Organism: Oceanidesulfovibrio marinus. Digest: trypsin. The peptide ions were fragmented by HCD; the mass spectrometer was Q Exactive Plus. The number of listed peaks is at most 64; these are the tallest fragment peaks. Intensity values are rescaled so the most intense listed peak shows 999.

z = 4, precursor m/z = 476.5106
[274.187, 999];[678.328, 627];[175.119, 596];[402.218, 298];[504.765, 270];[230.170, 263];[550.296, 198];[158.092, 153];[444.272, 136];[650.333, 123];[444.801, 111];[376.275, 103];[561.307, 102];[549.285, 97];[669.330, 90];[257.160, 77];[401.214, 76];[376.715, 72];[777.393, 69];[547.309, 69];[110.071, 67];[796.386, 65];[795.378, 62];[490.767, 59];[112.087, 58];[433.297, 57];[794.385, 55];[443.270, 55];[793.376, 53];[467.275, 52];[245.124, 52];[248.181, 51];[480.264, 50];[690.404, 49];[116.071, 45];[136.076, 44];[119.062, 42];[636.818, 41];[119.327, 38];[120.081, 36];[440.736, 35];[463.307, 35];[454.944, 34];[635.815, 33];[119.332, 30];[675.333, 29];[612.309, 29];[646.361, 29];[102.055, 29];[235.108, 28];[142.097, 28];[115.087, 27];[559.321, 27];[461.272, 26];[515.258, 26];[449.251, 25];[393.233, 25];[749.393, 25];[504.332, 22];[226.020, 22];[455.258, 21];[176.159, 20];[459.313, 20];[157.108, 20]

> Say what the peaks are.
175.119: y1, 401.214: y3, 515.258: y4, 612.309: y5, 669.330: y6, 440.736: b5++, 504.765: b6++, 561.307: b7++, 646.361: b9++, 157.108: y1-H2O, 158.092: y1-NH3, 102.055: imm. E, 110.071: imm. H, 112.087: imm. R-NH3, 230.170: intact tag

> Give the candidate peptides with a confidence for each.
(tmt)-RHPEMQIIGPNPER
Reliability: 0.99
Next best: none in contention

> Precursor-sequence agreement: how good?
Error +1.9 ppm vs. calculated m/z 476.5097.